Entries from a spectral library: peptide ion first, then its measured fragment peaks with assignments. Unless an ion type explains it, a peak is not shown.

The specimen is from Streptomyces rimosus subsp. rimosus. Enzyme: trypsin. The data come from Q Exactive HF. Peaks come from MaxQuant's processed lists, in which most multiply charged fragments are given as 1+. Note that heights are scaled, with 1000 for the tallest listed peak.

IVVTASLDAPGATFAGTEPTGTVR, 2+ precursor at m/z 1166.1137
<pre>
1461.736: I = 1000 <y15>
1647.797: I = 274 <y17>
1532.771: I = 260 <y16>
2331.231: I = 202 <p>
630.358: I = 150 <y6>
1847.923: I = 139 <y19>
917.474: I = 93 <y9>
1236.627: I = 92 <y12>
213.161: I = 68 <b2>
988.506: I = 56 <y10>
1135.578: I = 54 <y11>
395.267: I = 50 <b4-H2O>
466.303: I = 43 <b5-H2O>
175.120: I = 39 <y1>
1364.678: I = 38 <y14>
553.340: I = 38 <b6-H2O>
1443.729: I = 35 <y15-H2O>
1760.883: I = 35 <y18>
185.166: I = 29 <a2>
799.457: I = 29 <b8>
484.316: I = 28 <b5>
571.342: I = 27 <b6>
413.277: I = 26 <b4>
201.124: I = 22 <internal VT>
1307.661: I = 21 <y13>
312.229: I = 21 <b3>
759.404: I = 18 <y7>
860.443: I = 15 <y8>
1829.914: I = 14 <y19-H2O>
371.231: I = 13 <internal VVTA>
300.155: I = 13 <internal LDA>
2020.011: I = 13 <y21>
173.092: I = 12 <internal TA>
</pre>
Posterior probability: 99%